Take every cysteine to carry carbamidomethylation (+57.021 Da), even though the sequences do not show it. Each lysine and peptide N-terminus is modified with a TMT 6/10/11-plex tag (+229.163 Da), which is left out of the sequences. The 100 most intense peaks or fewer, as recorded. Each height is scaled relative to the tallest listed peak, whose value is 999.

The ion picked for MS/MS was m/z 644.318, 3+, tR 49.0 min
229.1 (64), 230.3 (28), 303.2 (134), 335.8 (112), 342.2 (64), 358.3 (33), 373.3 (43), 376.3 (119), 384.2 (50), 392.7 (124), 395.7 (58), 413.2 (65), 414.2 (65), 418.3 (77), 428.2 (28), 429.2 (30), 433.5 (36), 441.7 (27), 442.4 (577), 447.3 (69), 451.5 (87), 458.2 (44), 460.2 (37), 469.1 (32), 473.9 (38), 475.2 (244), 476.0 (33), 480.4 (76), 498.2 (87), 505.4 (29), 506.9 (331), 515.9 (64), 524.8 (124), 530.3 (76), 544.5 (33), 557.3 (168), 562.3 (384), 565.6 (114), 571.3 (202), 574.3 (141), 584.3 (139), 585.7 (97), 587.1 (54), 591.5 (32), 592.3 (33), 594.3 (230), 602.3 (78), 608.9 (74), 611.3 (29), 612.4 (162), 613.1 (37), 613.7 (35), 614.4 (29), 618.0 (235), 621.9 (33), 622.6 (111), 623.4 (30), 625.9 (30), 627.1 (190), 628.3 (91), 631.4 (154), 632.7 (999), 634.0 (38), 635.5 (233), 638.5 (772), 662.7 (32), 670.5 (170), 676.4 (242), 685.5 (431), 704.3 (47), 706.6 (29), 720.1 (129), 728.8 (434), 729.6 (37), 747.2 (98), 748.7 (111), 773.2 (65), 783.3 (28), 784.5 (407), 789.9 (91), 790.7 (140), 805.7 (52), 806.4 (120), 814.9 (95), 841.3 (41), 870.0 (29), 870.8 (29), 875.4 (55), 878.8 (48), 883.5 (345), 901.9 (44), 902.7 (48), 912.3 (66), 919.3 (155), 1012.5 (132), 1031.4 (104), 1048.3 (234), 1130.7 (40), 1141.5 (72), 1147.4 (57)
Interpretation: VNNLNVEENNSGDQR, probability 99%
Modifications: only the fixed ones
Elemental formula: C74[13C]4H128N25[15N]O31
Calculated mass: 1929.9343 Da
From protein: Melanoma-associated antigen D1 (Maged1, Q9QYH6)
Residues: 247-261
Protein's organism: Mus musculus
Precursor neutral mass: 1929.932 Da
Stretches of unproven order: V1-N3, Q14-R15
What each peak is: 303.2 (y2+); 395.7 (y7++); 418.3 (y3+); 442.4 (b6++); 460.2 (y8++); 475.2 (y4+); 476.0 (y4+ isotope); 506.9 (b7++); 524.8 (y9++); 557.3 (b3+); 562.3 (y5+); 571.3 (b8++); 574.3 (y10++); 631.4 (y11++); 638.5 (parent-H2O+++); 670.5 (b4+); 676.4 (y6+ or b10-H2O++); 685.5 (b10++); 720.1 (b11-H2O++); 728.8 (b11++); 748.7 (b12-H2O++); 784.5 (b5+); 814.9 (b13++); 883.5 (b6+); 919.3 (y8+); 1012.5 (b7+); 1048.3 (y9+); 1141.5 (b8+); 1147.4 (y10+)

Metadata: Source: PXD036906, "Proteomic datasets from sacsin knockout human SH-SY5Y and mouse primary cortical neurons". In terms of species, the sample is from Mus musculus. Enzyme: trypsin. Ions fragmented via CID. Fragment m/z values are accurate only to about 0.5.